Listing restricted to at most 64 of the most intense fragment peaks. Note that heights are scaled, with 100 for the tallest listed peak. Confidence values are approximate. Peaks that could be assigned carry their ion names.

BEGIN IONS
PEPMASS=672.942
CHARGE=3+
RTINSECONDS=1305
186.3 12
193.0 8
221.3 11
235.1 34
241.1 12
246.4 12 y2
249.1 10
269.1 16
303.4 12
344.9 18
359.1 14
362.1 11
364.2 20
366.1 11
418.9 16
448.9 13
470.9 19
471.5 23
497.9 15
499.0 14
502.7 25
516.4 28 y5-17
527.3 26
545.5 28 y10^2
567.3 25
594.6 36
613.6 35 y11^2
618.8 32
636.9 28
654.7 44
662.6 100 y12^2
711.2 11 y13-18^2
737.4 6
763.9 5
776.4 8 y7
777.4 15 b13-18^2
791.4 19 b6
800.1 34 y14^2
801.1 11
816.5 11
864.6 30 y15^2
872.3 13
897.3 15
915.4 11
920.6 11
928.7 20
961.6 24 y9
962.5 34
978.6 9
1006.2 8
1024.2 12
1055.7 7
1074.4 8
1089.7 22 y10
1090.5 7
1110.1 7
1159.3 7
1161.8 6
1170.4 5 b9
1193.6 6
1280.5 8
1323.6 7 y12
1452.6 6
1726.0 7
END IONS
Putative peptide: C[+57.0215]EEC[+57.0215]DPHQNAENSISAR
Probability: 99%
Close rivals: n/a
Calculated monoisotopic mass: 2015.8062 Da
Share of listed intensity explained: 34%
Bonds covered: 9 of 16
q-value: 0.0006
Taxon: Danio rerio

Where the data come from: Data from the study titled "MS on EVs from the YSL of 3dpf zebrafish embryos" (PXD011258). The sample material stems from Danio rerio. The study characterises extracellular vesicles (exosomes) in zebrafish using CD63-pHluorin as a marker. EVs from cultured zebrafish fibroblasts were profiled first. Then EVs from dissociated 3 dpf embryos expressing CD63-pHluorin in the yolk syncytial layer were enriched by GFP-trap and compared with a background pull-down from non-expressing control embryos. Sample conditions: material: extracellular vesicles. Enzymatic digestion was performed using trypsin. Instrument = LTQ Orbitrap; fragmentation = HCD. Fragment m/z values are accurate only to about 0.5.